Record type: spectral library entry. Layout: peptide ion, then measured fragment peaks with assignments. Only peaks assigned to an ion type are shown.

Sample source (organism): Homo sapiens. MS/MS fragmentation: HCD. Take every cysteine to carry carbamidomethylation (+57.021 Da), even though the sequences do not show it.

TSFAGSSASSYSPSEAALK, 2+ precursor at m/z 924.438
120.081 -> I=35.1 immonium F
129.102 -> I=4.9 y1-H2O
130.086 -> I=6.9 y1-NH3
147.113 -> I=11.1 y1
171.076 -> I=4.8 b2-H2O
189.088 -> I=4.0 b2
191.118 -> I=1.8 internal-FA-CO
207.113 -> I=4.7 internal-SF-CO
219.113 -> I=5.3 internal-FA
235.107 -> I=2.7 internal-SF
260.197 -> I=14.1 y2
318.145 -> I=33.9 b3-H2O
331.234 -> I=15.1 y3
336.156 -> I=18.7 b3
363.168 -> I=2.6 internal-SFAG
379.199 -> I=2.3 a4
389.183 -> I=5.7 b4-H2O
402.271 -> I=22.2 y4
407.193 -> I=14.6 b4
446.204 -> I=13.0 b5-H2O
464.214 -> I=5.9 b5
531.317 -> I=2.5 y5
533.238 -> I=12.4 b6-H2O
551.247 -> I=2.6 b6
618.346 -> I=3.8 y6
620.266 -> I=10.8 b7-H2O
638.280 -> I=5.6 b7
691.305 -> I=24.4 b8-H2O
709.316 -> I=6.9 b8
715.400 -> I=74.7 y7
778.337 -> I=7.9 b9-H2O
796.342 -> I=3.9 b9
802.432 -> I=100.0 y8
865.371 -> I=5.2 b10-H2O
965.496 -> I=54.9 y9
1028.432 -> I=6.1 b11-H2O
1046.449 -> I=2.3 b11
1052.527 -> I=55.6 y10
1121.548 -> I=4.8 y11-H2O
1133.467 -> I=1.9 b12
1139.559 -> I=90.4 y11
1192.584 -> I=1.9 y12-H2O
1210.598 -> I=37.3 y12
1297.625 -> I=27.1 y13
1384.663 -> I=13.0 y14
1423.673 -> I=4.7 y15-H2O
1441.680 -> I=22.6 y15
1512.709 -> I=4.2 y16
Assignment confidence: very strong

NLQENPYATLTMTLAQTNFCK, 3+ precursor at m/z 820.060
200.139 -> I=94.7 a2
228.134 -> I=38.3 b2
307.143 -> I=64.1 y2
332.159 -> I=10.3 internal-PYA
356.193 -> I=20.3 b3
372.154 -> I=9.4 internal-QEN
415.195 -> I=18.2 internal-AQTN
446.204 -> I=10.7 internal-NPYA
454.209 -> I=12.2 y3
485.233 -> I=13.9 b4
568.255 -> I=49.5 y4
669.302 -> I=45.2 y5
779.347 -> I=13.7 y6-H2O
797.366 -> I=43.7 y6
868.405 -> I=100.0 y7
913.401 -> I=18.0 b8-NH3
981.474 -> I=22.4 y8
1082.529 -> I=41.9 y9
1213.584 -> I=22.9 y10
1227.580 -> I=14.0 b11-H2O
Assignment confidence: very strong